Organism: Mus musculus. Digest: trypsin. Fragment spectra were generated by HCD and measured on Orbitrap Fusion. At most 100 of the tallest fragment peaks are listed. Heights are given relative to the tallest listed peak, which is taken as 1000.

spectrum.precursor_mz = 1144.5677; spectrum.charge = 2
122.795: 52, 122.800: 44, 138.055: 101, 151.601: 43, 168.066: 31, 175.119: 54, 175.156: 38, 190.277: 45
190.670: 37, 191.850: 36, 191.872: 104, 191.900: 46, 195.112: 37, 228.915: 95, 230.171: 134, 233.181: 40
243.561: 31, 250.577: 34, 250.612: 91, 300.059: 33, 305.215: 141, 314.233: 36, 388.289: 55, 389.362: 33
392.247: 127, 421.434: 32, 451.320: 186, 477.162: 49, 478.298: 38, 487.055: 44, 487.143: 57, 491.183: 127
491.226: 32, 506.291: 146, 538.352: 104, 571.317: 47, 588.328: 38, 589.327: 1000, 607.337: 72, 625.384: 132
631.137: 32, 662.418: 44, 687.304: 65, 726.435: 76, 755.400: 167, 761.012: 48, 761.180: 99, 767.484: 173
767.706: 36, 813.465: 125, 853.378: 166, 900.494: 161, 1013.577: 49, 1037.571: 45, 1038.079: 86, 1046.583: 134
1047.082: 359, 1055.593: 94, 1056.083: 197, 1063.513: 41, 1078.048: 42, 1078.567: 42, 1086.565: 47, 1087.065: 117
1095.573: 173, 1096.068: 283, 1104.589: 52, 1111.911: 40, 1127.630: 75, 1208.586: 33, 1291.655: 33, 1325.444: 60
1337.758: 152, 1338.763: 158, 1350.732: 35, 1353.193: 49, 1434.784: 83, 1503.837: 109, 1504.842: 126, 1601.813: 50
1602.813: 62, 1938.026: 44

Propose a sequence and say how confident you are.
[TMTpro]-SNT[Phospho]PS[Phospho]PLNLSSTSSK[TMTpro] - 0.99

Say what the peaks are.
451.320: y1+, 538.352: y2+, 625.384: y3+, 726.435: y4+, 813.465: y5+, 900.494: y6+, 1013.577: y7+, 1127.630: y8+, 1337.758: y10+, 1601.813: y12+, 392.247: b1+, 506.291: b2+, 687.304: b3+, 1503.837: y12-H3PO4+, 589.327: b3-H3PO4+, 853.378: b5-H3PO4+, 1063.513: b7-H3PO4+, 478.298: a2+, 1095.573: parent-H3PO4++, 305.215: intact tag, 1096.068: parent-H3PO4++ isotope, 1338.763: y10+ isotope, 1504.842: y12-H3PO4+ isotope, 1602.813: y12+ isotope

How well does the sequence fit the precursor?
Using the theoretical m/z of 1144.5570, one obtains an error of +9.3 ppm.

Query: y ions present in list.
y1, y2, y3, y4, y5, y6, y7, y8, y10 and y12.

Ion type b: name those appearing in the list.
b1, b2 and b3.

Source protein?
Zinc finger E-box-binding homeobox 2 (Zeb2, Q9R0G7), residues 780 to 794.